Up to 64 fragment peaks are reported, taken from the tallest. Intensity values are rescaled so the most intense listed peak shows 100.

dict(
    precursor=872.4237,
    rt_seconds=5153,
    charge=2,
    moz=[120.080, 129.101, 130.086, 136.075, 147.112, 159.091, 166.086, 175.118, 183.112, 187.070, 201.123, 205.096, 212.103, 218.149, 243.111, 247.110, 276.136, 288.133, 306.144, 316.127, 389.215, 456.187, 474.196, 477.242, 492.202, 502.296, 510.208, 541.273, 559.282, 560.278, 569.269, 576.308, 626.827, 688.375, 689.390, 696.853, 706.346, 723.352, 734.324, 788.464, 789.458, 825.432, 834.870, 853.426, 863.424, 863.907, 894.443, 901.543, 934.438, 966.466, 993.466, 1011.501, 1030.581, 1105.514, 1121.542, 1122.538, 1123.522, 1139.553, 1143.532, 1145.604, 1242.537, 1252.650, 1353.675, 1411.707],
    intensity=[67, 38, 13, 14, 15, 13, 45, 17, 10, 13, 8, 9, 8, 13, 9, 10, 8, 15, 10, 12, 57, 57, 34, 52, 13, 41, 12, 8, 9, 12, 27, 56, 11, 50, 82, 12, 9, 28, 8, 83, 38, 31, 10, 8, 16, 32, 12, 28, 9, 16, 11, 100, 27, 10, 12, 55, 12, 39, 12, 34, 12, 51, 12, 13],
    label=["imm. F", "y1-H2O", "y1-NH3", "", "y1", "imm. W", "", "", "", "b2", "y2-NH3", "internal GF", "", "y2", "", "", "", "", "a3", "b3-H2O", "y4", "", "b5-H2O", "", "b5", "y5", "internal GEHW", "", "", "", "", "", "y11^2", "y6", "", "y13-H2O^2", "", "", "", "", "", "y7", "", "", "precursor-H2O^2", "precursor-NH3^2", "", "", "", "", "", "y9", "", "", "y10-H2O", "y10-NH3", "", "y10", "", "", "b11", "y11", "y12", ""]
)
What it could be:
  EGFGTLQGEHWLGNAK [very high]
Elemental formula: C78H114N22O24; Monoisotopic mass: 1742.8376 Da; Backbone bonds with an ion: 11 of 15; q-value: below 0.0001; Observed mass: 1742.833 Da; Order not shown by the fragments: E1-G2, F3-G4, G8-E9, G13-N14

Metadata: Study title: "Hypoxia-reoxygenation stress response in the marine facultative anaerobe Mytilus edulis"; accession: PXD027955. Source organism: Mytilus edulis. The proteins had been digested by trypsin. Acquisition was done on Q Exactive.